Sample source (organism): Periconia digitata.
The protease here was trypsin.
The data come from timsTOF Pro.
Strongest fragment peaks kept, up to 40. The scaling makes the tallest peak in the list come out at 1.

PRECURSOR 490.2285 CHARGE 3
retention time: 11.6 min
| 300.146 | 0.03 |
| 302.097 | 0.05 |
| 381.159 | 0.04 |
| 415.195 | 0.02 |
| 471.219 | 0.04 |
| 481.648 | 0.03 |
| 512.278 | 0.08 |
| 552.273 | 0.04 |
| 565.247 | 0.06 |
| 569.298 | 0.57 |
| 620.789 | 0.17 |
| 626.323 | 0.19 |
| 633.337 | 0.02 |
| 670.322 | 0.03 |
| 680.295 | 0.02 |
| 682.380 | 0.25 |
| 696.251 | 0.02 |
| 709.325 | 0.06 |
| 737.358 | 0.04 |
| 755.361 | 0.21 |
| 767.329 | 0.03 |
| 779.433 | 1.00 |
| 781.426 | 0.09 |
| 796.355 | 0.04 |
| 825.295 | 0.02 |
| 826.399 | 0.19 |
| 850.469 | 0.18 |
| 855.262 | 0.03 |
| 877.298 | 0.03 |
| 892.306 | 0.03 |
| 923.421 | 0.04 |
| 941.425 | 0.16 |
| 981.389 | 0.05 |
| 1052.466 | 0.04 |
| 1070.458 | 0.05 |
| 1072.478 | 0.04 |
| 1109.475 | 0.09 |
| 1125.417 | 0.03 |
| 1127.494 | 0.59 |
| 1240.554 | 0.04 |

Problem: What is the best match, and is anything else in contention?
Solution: EVIGEDAEGHEGVK
Est. probability: 99%

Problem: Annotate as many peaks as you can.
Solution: 302.10 [int. GED], 471.22 [y9++], 552.27 [y5-NH3+], 569.30 [y5+], 620.79 [y12++], 626.32 [y6+], 670.32 [y13++], 737.36 [y7-H2O+], 755.36 [y7+], 826.40 [y8+], 923.42 [y9-H2O+], 941.43 [y9+], 1052.47 [y10-H2O+], 1070.46 [y10+], 1109.48 [y11-H2O+], 1127.49 [y11+], 1240.55 [y12+]
Likely also present: GAAPIGPPGNK (2+, m/z 489.77): 512.28 [y5+], 682.38 [y7+], 779.43 [y8+], 850.47 [y9+]